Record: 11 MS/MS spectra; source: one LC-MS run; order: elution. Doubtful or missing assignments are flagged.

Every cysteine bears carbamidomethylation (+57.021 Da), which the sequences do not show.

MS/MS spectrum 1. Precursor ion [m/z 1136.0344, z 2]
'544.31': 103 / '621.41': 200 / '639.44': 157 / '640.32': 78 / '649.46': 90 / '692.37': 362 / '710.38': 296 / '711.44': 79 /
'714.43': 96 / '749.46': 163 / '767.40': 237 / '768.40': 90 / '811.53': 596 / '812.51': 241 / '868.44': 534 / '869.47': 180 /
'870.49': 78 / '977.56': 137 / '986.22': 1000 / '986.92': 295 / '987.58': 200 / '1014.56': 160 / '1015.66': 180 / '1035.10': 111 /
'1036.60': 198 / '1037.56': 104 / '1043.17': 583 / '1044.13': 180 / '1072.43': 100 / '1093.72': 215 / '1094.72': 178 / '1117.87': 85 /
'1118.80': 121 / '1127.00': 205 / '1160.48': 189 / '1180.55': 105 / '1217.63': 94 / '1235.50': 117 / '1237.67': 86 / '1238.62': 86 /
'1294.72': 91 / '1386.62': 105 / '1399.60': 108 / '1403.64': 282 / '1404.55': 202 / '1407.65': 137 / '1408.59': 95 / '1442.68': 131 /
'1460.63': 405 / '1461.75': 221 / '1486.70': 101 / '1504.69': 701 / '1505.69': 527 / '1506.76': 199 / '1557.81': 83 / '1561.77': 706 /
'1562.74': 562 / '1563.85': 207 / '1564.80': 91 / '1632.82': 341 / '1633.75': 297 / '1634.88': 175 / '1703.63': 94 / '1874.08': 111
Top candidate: GEGGPP[Oxidation]GAAGPP[Oxidation]GGSGPAGPP[Oxidation]GP[Oxidation]QGVK
Chance of being right: 65%
Observed mass: 2270.054 Da
Assignments:
y23^2+ 986.22
y18 1561.77
y17 1504.69
y8 811.53
y25^2+ 1043.17
y18 13C 1562.74
y9 868.44
y17 13C 1505.69
b19 1460.63
b9-H2O 692.37
y19 1632.82
y19 13C 1633.75
b9 710.38
b18 1403.64
y8 13C 812.51
b10 767.40
b19 13C 1461.75
y12 1093.72
parent-H2O^2+ 1127.00
b18 13C 1404.55
b8-H2O 621.41
y11 1036.60
b15-H2O 1160.48
y9 13C 869.47
y12 13C 1094.72
b10-H2O 749.46
y24^2+ 1014.56
b8 639.44
b12 977.56
y16 1407.65
b19-H2O 1442.68
b16 1235.50
y13 1180.55
y11 13C 1037.56
y5 544.31
y17-H2O 1486.70
y7 714.43
y16 13C 1408.59
b16-H2O 1217.63
y15 1294.72
b10 13C 768.40
y14 1237.67
b20 1557.81
b9 13C 711.44
b8 13C 640.32

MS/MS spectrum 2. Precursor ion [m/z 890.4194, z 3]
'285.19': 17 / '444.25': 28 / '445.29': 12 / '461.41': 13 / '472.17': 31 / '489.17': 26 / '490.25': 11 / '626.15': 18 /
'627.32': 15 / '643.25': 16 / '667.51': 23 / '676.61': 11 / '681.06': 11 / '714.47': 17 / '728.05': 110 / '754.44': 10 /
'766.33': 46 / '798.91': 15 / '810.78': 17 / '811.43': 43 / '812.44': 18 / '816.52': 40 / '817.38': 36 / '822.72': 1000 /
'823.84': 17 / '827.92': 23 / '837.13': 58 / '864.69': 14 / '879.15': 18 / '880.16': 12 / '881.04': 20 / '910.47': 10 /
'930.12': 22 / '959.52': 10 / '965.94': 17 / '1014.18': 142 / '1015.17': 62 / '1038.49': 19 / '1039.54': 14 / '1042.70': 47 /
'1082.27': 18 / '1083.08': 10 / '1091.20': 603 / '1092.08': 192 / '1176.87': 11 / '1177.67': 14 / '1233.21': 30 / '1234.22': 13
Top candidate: GFP[Oxidation]GNPGPP[Oxidation]GSP[Oxidation]GAAGHQGAVGSP[Oxidation]GPAGPR
Chance of being right: 60%
Observed mass: 2668.236 Da
Assignments:
y28^3+ 822.72
y25^2+ 1091.20
y23^2+ 1014.18
y25^3+ 728.05
y19^2+ 837.13
y24^2+ 1042.70
y9 811.43
y28^2+ 1233.21
b5 489.17
y7 667.51
y19-H2O^2+ 827.92
b21^2+ 930.12
y9 13C 812.44
b5 13C 490.25

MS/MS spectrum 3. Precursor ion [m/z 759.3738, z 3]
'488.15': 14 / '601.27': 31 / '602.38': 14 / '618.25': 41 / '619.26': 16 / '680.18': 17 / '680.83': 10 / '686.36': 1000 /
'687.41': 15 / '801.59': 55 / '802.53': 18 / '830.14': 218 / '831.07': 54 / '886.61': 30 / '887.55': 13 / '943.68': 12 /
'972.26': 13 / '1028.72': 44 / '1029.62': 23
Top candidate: GYP[Oxidation]GNIGPTGAAGAP[Oxidation]GPHGSVGPAGK
Chance of being right: 30%
Observed mass: 2275.100 Da
Assignments:
y20^2+ 830.14
y19^2+ 801.59
b6 618.25
y21^2+ 886.61
b6 13C 619.26

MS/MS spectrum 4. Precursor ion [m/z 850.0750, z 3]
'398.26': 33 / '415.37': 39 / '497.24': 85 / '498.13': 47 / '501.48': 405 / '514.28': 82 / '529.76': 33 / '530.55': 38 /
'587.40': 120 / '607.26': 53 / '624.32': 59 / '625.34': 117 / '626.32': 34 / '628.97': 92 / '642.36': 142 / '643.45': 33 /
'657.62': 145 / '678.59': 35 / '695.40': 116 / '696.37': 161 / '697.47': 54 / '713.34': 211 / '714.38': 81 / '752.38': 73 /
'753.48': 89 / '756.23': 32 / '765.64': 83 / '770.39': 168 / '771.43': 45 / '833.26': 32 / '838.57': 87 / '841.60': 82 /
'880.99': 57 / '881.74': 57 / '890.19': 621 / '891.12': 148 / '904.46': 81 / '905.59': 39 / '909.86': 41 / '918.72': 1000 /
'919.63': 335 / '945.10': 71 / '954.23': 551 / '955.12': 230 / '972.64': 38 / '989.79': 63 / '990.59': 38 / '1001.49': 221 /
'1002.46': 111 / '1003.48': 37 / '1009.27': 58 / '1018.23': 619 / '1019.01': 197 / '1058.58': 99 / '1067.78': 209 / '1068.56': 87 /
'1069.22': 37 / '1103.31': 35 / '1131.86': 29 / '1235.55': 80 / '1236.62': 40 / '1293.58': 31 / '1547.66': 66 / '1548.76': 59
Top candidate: GNDGAVGAAGPP[Oxidation]GPTGPTGPP[Oxidation]GFP[Oxidation]GAAGAK
Chance of being right: 35%
Observed mass: 2547.203 Da
Assignments:
y21^2+ 918.72
y20^2+ 890.19
y24^2+ 1018.23
y22^2+ 954.23
y11^2+ 501.48
y11 1001.49
b9 713.34
y25^2+ 1067.78
b10 770.39
b9-NH3 696.37
y15^2+ 657.62
b8 642.36
y7 587.40
b8-NH3 625.34
b9-H2O or b17^2+ 695.40
y11 13C 1002.46
y12 1058.58
y14^2+ 628.97
b6-NH3 497.24
b19-H2O^2+ 765.64
b6 514.28
y19^2+ 841.60
b9 13C 714.38
y10 904.46
b15 1235.55
b10-H2O 752.38
y22-H2O^2+ 945.10
b19 1547.66
y23^2+ 989.79
b19 13C 1548.76
b8-H2O 624.32
y20-H2O^2+ 880.99
b9-NH3 13C 697.47
b10 13C 771.43
b15 13C 1236.62
y10 13C 905.59
b23-H2O^2+ 972.64
y26^2+ 1103.31
b8-NH3 13C 626.32
b5-NH3 398.26
y12^2+ 529.76
b8 13C 643.45
y27^2+ 1131.86

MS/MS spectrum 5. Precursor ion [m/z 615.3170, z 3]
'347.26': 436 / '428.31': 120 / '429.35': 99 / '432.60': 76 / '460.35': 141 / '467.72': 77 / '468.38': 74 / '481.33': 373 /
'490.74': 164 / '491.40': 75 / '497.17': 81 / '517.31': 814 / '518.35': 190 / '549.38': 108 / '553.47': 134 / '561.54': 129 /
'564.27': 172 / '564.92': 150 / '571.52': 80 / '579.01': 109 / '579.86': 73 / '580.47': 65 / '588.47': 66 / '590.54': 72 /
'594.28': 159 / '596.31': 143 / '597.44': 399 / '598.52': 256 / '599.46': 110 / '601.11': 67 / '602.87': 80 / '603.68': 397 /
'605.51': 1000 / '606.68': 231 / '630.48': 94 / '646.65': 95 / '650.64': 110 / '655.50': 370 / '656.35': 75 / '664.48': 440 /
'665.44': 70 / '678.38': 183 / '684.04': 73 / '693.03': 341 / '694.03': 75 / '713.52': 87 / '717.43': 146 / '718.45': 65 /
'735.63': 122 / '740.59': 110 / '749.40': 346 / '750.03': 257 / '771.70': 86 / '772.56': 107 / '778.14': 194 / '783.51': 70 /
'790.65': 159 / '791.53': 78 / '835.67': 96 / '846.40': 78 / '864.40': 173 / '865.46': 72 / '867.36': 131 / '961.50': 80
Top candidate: not identified
Observed mass: 1842.929 Da

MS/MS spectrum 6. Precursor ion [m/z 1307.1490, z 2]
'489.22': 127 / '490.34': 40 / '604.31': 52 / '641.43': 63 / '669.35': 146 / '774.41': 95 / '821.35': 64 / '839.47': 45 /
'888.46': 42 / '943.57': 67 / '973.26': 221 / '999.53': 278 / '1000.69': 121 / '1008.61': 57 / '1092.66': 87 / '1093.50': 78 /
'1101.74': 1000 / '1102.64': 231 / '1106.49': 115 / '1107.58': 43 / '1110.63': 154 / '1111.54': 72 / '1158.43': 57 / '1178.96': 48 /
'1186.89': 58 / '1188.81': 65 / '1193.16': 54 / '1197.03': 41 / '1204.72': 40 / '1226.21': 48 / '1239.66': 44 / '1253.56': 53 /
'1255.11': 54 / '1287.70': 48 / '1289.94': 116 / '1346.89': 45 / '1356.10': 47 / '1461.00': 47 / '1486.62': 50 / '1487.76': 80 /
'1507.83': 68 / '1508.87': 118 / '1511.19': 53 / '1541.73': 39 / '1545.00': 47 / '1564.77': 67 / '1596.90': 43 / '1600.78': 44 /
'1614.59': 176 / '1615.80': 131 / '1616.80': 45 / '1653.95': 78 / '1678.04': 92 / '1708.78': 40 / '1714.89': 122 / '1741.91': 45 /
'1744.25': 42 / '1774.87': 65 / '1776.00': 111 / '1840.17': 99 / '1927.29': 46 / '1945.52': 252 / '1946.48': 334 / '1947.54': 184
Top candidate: GPSGLP[Oxidation]GSP[Oxidation]GPP[Oxidation]GPP[Oxidation]GIQGPAGLDGLDGK
Chance of being right: 35%
Observed mass: 2612.283 Da
Assignments:
y24^2+ 1101.74
y11 999.53
y21^2+ 973.26
y12-NH3 1110.63
b8 669.35
y5 489.22
y11 13C 1000.69
b13 1106.49
y8 774.41
y18 1678.04
y24-H2O^2+ 1092.66
b19-H2O 1653.95
y12-NH3 13C 1111.54
y16 1507.83
y17 1564.77
y19 1774.87
b10-H2O 821.35
a8 641.43
y6 604.31
b17 1486.62
b13 13C 1107.58
b18-H2O 1596.90
y5 13C 490.34

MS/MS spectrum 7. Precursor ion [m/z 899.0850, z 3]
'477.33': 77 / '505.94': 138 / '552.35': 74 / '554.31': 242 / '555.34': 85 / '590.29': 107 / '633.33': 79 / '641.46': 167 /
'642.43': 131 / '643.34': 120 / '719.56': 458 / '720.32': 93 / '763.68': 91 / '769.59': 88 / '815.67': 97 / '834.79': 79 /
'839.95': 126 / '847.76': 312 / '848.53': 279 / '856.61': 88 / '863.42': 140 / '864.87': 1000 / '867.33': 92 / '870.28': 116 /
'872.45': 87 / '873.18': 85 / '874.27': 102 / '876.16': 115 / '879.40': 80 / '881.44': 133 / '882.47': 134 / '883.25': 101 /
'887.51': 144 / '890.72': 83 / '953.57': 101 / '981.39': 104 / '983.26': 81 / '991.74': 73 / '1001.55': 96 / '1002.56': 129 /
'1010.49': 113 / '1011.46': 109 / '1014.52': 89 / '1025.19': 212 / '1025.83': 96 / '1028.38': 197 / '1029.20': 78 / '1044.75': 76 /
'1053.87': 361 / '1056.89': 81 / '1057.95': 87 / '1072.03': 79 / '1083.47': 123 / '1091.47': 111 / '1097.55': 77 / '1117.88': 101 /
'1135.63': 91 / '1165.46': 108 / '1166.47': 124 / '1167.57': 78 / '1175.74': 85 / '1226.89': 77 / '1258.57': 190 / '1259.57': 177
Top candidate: unidentified
Observed mass: 2694.233 Da

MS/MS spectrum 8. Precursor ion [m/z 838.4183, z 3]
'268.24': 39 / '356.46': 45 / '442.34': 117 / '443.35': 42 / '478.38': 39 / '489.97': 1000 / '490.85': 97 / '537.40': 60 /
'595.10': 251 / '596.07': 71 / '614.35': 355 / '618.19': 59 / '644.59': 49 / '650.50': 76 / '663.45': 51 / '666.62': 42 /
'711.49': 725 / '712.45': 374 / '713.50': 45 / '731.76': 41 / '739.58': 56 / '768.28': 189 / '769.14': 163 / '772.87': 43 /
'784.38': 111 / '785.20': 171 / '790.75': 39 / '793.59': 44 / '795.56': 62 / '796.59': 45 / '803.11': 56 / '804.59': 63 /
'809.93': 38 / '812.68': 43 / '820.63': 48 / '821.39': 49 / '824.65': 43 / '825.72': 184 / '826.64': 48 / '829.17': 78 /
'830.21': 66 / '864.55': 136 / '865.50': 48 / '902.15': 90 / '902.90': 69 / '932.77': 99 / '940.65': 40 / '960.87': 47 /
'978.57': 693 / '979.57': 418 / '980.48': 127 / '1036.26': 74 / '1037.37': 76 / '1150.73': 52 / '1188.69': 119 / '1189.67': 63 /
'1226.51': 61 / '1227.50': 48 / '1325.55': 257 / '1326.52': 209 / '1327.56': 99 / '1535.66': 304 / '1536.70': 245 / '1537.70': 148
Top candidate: GEP[Oxidation]GPPVDVDSCVPIPGLP[Oxidation]GVP[Oxidation]GPR
Chance of being right: 30%
Observed mass: 2512.233 Da
Assignments:
y10^2+ 489.97
y7 711.49
y10 978.57
y7 13C 712.45
b15 1535.66
b13 1325.55
y12^2+ 595.10
b15 13C 1536.70
b13 13C 1326.52
y15^2+ or b15^2+ 768.28
y16^2+ 825.72
b9 or y9-NH3 864.55
y12 1188.69
y4 442.34
y18^2+ 932.77
b18^2+ 902.15
b7 650.50
y12 13C 1189.67
b12 1226.51
b13^2+ 663.45
y13^2+ 644.59
b12 13C 1227.50
y7^2+ 356.46
y8 824.65
y4 13C 443.35

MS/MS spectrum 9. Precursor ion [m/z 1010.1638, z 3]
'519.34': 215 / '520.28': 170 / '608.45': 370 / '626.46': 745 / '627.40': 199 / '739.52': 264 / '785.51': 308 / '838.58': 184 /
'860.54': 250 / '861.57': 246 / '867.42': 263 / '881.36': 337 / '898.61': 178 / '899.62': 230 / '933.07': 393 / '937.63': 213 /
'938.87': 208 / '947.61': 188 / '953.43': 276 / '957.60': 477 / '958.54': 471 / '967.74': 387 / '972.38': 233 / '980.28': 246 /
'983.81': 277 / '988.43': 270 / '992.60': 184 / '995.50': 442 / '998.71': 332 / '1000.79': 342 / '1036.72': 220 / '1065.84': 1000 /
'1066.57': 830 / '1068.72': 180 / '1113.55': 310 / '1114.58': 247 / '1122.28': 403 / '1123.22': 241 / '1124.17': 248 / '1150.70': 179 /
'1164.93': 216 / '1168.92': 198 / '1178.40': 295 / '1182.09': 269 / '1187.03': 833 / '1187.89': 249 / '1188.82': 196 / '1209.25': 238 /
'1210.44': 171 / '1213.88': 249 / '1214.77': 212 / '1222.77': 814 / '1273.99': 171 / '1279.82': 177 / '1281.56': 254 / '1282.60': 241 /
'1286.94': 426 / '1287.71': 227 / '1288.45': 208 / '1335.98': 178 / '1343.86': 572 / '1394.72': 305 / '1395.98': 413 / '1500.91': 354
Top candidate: LTQLEAELTDVQDENFNAN[Deamidated]HALSGLER
Chance of being right: 35%
Not ruled out: LTQLEAELTDVQDEN[Deamidated]FNANHALSGLER 15%; LTQLEAELTDVQDENFN[Deamidated]ANHALSGLER 15%; LTQLEAELTDVQ[Deamidated]DENFNANHALSGLER 10%
These differ only in where the modification sits.
Observed mass: 3027.470 Da
Assignments under the best match:
y19^2+ 1065.84
y21^2+ 1187.03
y22^2+ 1222.77
y24^2+ 1343.86
y23^2+ 1286.94
y20^2+ 1122.28
b7 785.51
y10 1068.72
b8 898.61

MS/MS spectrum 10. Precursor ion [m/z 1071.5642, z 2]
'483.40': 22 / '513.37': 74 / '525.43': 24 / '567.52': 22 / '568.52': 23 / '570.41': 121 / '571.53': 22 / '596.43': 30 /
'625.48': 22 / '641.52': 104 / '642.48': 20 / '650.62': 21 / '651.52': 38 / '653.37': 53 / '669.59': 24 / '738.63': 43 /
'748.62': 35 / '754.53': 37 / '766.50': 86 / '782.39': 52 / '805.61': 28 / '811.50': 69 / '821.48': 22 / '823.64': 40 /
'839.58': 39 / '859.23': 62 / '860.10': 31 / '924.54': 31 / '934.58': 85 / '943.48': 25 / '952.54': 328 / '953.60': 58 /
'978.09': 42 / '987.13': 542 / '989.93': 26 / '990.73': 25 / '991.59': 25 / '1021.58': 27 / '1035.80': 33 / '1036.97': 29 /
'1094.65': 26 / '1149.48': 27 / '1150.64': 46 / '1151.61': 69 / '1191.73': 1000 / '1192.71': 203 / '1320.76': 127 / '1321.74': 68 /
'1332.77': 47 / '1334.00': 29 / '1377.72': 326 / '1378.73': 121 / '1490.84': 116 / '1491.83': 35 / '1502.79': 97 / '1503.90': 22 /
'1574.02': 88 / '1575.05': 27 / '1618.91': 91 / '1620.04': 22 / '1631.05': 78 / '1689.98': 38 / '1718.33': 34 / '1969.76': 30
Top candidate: GQPGIAGALGEP[Oxidation]GPLGIAGPP[Oxidation]GAR
Chance of being right: 60%
Observed mass: 2141.114 Da
Assignments:
y13 1191.73
y15 1377.72
y13 13C 1192.71
y14 1320.76
y6 570.41
y15 13C 1378.73
y16 1490.84
y7 641.52
y18 1618.91
b11-NH3 934.58
y5 513.37
y9 811.50
y14 13C 1321.74
y19 1689.98
y8 754.53
y16 13C 1491.83
y10 924.54
y13^2+ 596.43
b10-NH3 805.61
y11 1021.58
y6 13C 571.53
y18 13C 1620.04
y7 13C 642.48

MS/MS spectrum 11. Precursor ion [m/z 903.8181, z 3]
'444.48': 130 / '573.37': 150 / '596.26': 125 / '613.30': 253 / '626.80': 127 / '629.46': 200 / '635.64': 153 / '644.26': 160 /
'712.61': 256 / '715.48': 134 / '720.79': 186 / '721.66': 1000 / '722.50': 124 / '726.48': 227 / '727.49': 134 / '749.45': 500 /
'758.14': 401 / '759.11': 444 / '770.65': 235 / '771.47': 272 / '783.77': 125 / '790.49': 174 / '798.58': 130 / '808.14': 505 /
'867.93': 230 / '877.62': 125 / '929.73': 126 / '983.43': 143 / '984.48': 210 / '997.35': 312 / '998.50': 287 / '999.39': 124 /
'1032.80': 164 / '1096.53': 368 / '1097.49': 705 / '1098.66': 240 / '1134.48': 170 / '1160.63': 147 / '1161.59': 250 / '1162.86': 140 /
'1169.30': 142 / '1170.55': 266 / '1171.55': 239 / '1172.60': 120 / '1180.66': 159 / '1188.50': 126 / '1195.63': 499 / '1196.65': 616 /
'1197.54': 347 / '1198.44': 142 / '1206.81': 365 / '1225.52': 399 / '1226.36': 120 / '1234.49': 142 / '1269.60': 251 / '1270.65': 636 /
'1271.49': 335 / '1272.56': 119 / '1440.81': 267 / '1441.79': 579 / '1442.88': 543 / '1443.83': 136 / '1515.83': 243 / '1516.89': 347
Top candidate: unknown
Observed mass: 2708.432 Da

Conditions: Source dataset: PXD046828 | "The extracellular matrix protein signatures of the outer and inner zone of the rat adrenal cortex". The sample analysed here came from Rattus norvegicus. Sample details: strain: Sprague-Dawley; extract: decellularized extracellular matrix; sex: female. Digestion protease: trypsin. Mass spectrometer: LTQ Orbitrap Velos. Fragmentation method: CID. Expect fragment mass errors of up to 0.5 m/z.